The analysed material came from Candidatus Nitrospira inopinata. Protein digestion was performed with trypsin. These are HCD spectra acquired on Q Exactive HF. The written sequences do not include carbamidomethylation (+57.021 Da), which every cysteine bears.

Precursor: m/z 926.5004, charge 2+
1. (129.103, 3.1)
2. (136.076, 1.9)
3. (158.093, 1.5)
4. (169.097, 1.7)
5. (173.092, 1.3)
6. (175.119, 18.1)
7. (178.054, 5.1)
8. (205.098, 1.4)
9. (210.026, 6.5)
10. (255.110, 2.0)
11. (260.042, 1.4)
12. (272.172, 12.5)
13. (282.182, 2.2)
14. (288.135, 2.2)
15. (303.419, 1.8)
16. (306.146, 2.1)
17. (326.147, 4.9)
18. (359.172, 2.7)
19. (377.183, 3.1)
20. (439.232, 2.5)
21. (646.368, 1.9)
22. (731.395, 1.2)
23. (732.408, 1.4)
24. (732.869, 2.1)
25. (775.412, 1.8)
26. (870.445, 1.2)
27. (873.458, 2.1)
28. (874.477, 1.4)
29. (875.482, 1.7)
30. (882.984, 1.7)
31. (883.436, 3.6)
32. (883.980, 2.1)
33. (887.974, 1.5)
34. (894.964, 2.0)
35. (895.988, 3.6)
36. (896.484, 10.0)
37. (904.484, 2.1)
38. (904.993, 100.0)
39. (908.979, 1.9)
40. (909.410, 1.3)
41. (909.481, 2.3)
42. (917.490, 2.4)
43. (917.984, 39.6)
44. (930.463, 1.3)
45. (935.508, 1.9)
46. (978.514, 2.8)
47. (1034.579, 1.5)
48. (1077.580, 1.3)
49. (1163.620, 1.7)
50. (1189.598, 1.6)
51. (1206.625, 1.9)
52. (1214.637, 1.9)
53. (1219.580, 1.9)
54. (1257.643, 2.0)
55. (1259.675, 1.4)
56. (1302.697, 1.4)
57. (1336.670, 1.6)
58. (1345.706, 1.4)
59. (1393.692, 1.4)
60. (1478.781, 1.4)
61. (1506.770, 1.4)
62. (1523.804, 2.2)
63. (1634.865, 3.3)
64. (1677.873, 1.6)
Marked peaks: 175.119 (y(1)) | 978.514 (y(9)) | 1077.580 (y(10)) | 1206.625 (y(11)) | 205.098 (b(2)) | 306.146 (b(3)) | 377.183 (b(4)) | 646.368 (b(6)) | 775.412 (b(7)) | 874.477 (b(8)) | 1189.598 (b(12)) | 1336.670 (b(13)) | 1393.692 (b(14)) | 1506.770 (b(15)) | 1677.873 (b(16)) | 158.093 (y(1)-NH3) | 1345.706 (y(12)-NH3) | 288.135 (b(3)-H2O) | 359.172 (b(4)-H2O) | 1478.781 (a(15)) | 917.490 (precursor-H2O++) | 917.984 (precursor-NH3++)
Candidate sequences:
- GFTAIREVGGNSFGLK[+43.0058]R 90%
PTMs: carbamylation on K16 | Chemical formula: C81H130N26O24 | Monoisotopic mass: 1850.9751 Da | Precursor mass error: +6.0 ppm | Intensity explained: 31% | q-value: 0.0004